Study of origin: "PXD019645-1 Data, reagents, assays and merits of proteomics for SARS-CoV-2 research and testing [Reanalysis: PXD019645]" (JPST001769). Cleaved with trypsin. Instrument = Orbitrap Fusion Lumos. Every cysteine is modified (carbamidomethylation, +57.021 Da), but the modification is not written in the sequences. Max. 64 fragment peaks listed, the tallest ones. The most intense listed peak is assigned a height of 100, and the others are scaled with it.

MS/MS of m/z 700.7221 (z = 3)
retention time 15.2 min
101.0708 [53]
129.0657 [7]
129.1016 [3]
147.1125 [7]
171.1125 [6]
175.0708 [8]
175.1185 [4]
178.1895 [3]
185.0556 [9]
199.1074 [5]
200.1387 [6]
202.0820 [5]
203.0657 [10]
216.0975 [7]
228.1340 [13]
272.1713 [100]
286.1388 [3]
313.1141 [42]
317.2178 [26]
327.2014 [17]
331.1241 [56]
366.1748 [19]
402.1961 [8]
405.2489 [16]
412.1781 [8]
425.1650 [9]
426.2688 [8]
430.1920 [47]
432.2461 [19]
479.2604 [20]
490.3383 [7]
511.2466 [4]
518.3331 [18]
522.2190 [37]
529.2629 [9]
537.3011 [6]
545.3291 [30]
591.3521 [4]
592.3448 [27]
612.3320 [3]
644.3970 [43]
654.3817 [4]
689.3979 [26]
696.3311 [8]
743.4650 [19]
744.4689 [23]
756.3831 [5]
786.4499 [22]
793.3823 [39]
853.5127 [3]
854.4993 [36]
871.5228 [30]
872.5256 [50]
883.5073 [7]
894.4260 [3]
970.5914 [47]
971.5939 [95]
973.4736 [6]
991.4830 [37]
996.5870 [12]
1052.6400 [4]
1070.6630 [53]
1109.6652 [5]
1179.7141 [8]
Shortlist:
  DLHILPPPLIPTPPPDDPR - 0.99
Molecular formula: C98H154N24O27; Error: +1.4 ppm; Matched intensity: 33%; Cleavages seen: 13 of 18; Measured neutral mass: 2099.144 Da; Residues the ladder does not order: D1-H3, P14-D17
Peaks accounted for: y1 (175.1185); y2 (272.1713); y6 (696.3311); y7 (793.3823); y8 (894.4260); y9 (991.4830); b3 (366.1748); b4 (479.2604); b5 (592.3448); b6 (689.3979); b7 (786.4499); b8 (883.5073); b9 (996.5870); b10 (1109.6652); y9-H2O (973.4736); internal LPPP (405.2489); internal PPDD (425.1650); internal PPPLI (518.3331); internal PPPDD (522.2190)